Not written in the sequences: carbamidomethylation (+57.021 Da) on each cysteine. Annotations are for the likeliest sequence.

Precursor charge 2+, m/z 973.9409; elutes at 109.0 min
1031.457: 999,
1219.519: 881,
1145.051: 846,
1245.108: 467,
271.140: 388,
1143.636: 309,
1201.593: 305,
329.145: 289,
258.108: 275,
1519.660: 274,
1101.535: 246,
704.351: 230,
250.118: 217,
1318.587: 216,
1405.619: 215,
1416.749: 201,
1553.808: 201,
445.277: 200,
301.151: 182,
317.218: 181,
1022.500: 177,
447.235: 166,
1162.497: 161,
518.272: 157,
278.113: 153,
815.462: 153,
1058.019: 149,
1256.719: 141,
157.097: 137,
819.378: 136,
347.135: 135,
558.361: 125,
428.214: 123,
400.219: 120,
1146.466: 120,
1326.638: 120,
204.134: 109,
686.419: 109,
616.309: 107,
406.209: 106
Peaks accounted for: 447.235 = y(3) +NWK, 518.272 = y(4) +A, 704.351 = y(5) +W, 819.378 = y(6) +D, 1031.457 = y(8) +PD, 1162.497 = y(9) +M, 1219.519 = y(10) +G, 1318.587 = y(11) +V, 1405.619 = y(12) +S, 1519.660 = y(13) +N, 258.108 = b(3) +AEG, 329.145 = b(4) +A, 428.214 = b(5) +V, 301.151 = a(4), 400.219 = a(5)
Potential peptides:
1. AEGAVNSVGMPDDWANWK (99%)
Chemical formula: C85H123N23O28S; Precursor error: +2.3 ppm; Share of listed intensity explained: 45%; Backbone bonds with an ion: 12 of 17
Probable second peptide in the scan: GVNYSISSACATSAHCIGTAVEQIQLGK/3 at m/z 974.81, with 157.097 = b(2), 204.134 = y(2), 271.140 = b(3), 317.218 = y(3), 445.277 = y(4), 558.361 = y(5), 686.419 = y(6), 815.462 = y(7), 1143.636 = y(11), 1256.719 = y(12), 1416.749 = y(13), 1553.808 = y(14)

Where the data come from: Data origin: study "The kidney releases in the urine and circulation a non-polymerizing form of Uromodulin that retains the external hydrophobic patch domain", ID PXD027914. Peptides were produced with trypsin as the protease. Fragmentation was done with HCD.